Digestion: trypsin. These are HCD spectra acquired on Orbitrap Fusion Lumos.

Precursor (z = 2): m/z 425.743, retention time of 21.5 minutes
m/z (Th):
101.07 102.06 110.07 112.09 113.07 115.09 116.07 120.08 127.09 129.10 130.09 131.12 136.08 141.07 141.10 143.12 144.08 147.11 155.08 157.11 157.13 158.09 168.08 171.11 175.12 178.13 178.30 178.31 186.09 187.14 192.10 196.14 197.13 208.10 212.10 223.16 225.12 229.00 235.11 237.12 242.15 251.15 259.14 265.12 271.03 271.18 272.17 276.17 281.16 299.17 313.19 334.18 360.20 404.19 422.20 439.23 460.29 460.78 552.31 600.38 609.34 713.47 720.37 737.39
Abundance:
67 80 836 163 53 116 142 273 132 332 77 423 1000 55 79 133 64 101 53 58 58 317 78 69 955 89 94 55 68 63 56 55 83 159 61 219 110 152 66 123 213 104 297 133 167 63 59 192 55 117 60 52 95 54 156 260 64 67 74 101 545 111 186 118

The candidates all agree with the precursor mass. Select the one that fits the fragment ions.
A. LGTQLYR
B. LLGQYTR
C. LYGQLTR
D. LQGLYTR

Candidate D: LQGLYTR.

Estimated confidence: secure
Peak labels: Q immonium (101.07); R-17 immonium (112.09); Y immonium (136.08); GL-28 internal (143.12); y1-18 (157.11); y1-17 (158.09); GL internal (171.11); y1 (175.12); QG internal (186.09); b2-17 (225.12); YT-28 internal (237.12); b2 (242.15); y2-17 (259.14); YT internal (265.12); a3 (271.18); y2 (276.17); b3-18 (281.16); b3 (299.17); GLY internal (334.18); y6-18^2+ (360.20); y3-17 (422.20); y3 (439.23); y4 (552.31); y5 (609.34); y6-17 (720.37); y6 (737.39)